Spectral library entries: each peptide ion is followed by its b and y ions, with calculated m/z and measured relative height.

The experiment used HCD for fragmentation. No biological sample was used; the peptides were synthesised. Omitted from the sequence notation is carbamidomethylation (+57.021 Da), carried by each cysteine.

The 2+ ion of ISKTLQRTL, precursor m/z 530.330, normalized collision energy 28
132.10 18 "y1"
201.12 97 "b2"
233.15 29 "y2"
329.22 76 "b3"
389.25 88 "y3"
414.26 27 "b7 2+"
430.27 807 "b4"
430.27 807 "y7 2+"
464.78 159 "b8 2+"
473.79 1000 "y8 2+"
517.31 211 "y4"
543.35 40 "b5"
630.39 371 "y5"
731.44 856 "y6"
827.51 24 "b7"
859.54 264 "y7"
928.56 22 "b8"
946.57 223 "y8"

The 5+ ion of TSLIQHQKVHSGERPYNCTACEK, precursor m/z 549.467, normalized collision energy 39
147.11 1000 "y1"
189.09 433 "b2"
276.16 396 "y2"
436.19 680 "y3"
507.22 493 "y4"
570.24 222 "y14 3+"
608.27 278 "y5"
734.34 289 "y18 3+"
742.82 244 "y12 2+"
768.30 121 "y6"
786.33 860 "y13 2+"
854.86 676 "y14 2+"
882.34 146 "y7"
904.40 300 "y15 2+"
968.44 306 "y16 2+"
1032.47 158 "y17 2+"
1142.46 205 "y9"

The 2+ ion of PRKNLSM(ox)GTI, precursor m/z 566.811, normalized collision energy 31
132.10 238 "y1"
233.15 376 "y2"
254.16 273 "b2"
290.17 69 "y3"
348.71 58 "b6 2+"
382.26 131 "b3"
422.23 277 "b7 2+"
437.21 41 "y4"
450.74 307 "b8 2+"
496.30 221 "b4"
501.26 1000 "b9 2+"
524.24 70 "y5"
609.38 599 "b5"
637.32 37 "y6"
696.42 443 "b6"
843.45 306 "b7"
879.46 73 "y8"
900.47 282 "b8"
1001.52 99 "b9"

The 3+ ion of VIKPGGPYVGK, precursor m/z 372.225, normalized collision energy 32
147.11 143 "y1"
152.10 3 "y3 2+"
204.13 476 "y2"
213.16 53 "b2"
219.66 1 "b4 2+"
248.17 2 "b5 2+"
276.68 5 "b6 2+"
282.16 78 "y5 2+"
303.20 222 "y3"
310.67 7 "y6 2+"
325.21 25 "b7 2+"
341.25 2 "b3"
387.71 586 "y8 2+"
438.31 4 "b4"
451.76 234 "y9 2+"
466.27 124 "y4"
495.33 2 "b5"
508.30 3 "y10 2+"
552.35 64 "b6"
563.32 112 "y5"
620.34 130 "y6"
677.36 266 "y7"
774.41 1000 "y8"
812.47 10 "b8"
902.51 8 "y9"

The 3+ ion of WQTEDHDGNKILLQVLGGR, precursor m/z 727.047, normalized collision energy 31
175.12 78 "y1"
232.14 49 "y2"
289.16 241 "y3"
315.15 316 "b2"
371.73 13 "y7 2+"
399.16 19 "b6 2+"
402.25 335 "y4"
416.19 57 "b3"
501.31 417 "y5"
542.21 13 "b9 2+"
548.86 19 "y10 2+"
606.26 115 "b10 2+"
629.37 745 "y6"
634.40 45 "y12 2+"
662.80 175 "b11 2+"
691.91 50 "y13 2+"
719.34 96 "b12 2+"
742.46 820 "y7"
760.44 253 "y14 2+"
775.88 19 "b13 2+"
817.95 94 "y15 2+"
839.91 23 "b14 2+"
855.54 1000 "y8"
882.47 122 "y16 2+"
889.45 39 "b15 2+"
912.35 33 "b7"
933.00 812 "y17 2+"
968.63 286 "y9"
997.03 53 "y18 2+"
1083.41 95 "b9"
1211.51 53 "b10"
1267.78 77 "y12"
1382.81 34 "y13"

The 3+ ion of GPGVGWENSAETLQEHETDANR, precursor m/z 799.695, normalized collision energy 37
155.08 664 "b2"
175.12 292 "y1"
212.10 1000 "b3"
289.16 67 "y2"
311.17 157 "b4"
360.20 755 "y3"
368.19 76 "b5"
421.69 130 "y7 2+"
475.23 163 "y4"
550.24 32 "y9 2+"
554.27 83 "b6"
576.27 482 "y5"
606.78 69 "y10 2+"
657.31 106 "y11 2+"
683.31 36 "b7"
705.32 459 "y6"
721.83 35 "y12 2+"
757.35 57 "y13 2+"
800.86 61 "y14 2+"
842.38 632 "y7"
857.89 60 "y15 2+"
922.41 83 "y16 2+"
955.43 63 "b10"
971.42 482 "y8"
1043.96 28 "y18 2+"
1084.47 48 "b11"
1099.48 448 "y9"
1212.56 216 "y10"
1313.61 278 "y11"
1442.65 178 "y12"
1513.69 102 "y13"
1600.72 70 "y14"
1714.76 34 "y15"

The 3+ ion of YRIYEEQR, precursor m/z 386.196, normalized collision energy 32
160.59 11 "b2 2+"
175.12 303 "y1"
303.18 595 "y2"
320.17 1000 "b2"
432.22 468 "y3"
433.26 446 "b3"
497.26 79 "y7 2+"
561.26 383 "y4"
596.32 279 "b4"
724.33 58 "y5"
725.36 103 "b5"
837.41 6 "y6"
854.40 6 "b6"

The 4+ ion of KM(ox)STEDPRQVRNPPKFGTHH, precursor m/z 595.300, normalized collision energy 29
156.08 99 "y1"
276.14 7 "b2"
293.14 3 "y2"
557.64 1000 "y14 3+"
593.26 5 "b5"
594.79 29 "b10 2+"
595.81 102 "y10 2+"
701.69 10 "y18 3+"
708.29 251 "b6"
726.37 3 "y6"
741.71 15 "b19 3+"
750.70 16 "y19 3+"
823.42 2 "y7"
835.95 3 "y14 2+"
920.47 3 "y8"

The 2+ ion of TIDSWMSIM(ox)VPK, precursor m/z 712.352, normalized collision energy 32
147.11 300 "y1"
215.14 1000 "b2"
244.17 451 "y2"
330.17 190 "b3"
343.23 69 "y3"
417.20 83 "b4"
490.27 95 "y4"
603.35 95 "y5"
690.39 306 "y6"
821.43 344 "y7"
1007.51 166 "y8"
1094.54 128 "y9"
1209.56 340 "y10"

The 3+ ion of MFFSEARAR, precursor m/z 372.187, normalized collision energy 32
175.12 203 "y1"
201.63 10 "y3 2+"
237.15 370 "y4 2+"
246.16 78 "y2"
279.12 30 "b2"
301.67 34 "y5 2+"
345.19 243 "y6 2+"
402.26 9 "y3"
418.72 1000 "y7 2+"
426.18 5 "b3"
473.29 48 "y4"
492.26 668 "y8 2+"
602.34 34 "y5"
689.37 142 "y6"
836.44 26 "y7"

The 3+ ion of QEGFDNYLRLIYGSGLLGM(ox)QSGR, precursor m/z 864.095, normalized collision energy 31
175.12 396 "y1"
258.11 354 "b2"
315.13 144 "b3"
382.69 98 "y7 2+"
447.23 182 "y4"
562.26 191 "b9 2+"
618.80 174 "b10 2+"
651.29 1000 "y6"
764.37 689 "y7"
868.98 183 "y16 2+"
877.46 133 "y8"
934.48 306 "y9"
1007.53 195 "y18 2+"
1021.51 221 "y10"
1065.04 308 "y19 2+"
1078.53 458 "y11"
1167.09 665 "y21 2+"
1241.59 496 "y12"

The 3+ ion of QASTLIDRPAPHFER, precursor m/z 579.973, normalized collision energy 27
175.12 61 "y1"
200.10 83 "b2"
343.17 62 "y5 2+"
451.23 49 "y3"
505.27 271 "y8 2+"
562.78 291 "y9 2+"
619.33 696 "y10 2+"
675.87 433 "y11 2+"
685.34 88 "y5"
726.39 216 "y12 2+"
769.91 1000 "y13 2+"
782.40 221 "b14 2+"
805.43 245 "y14 2+"
853.43 49 "y7"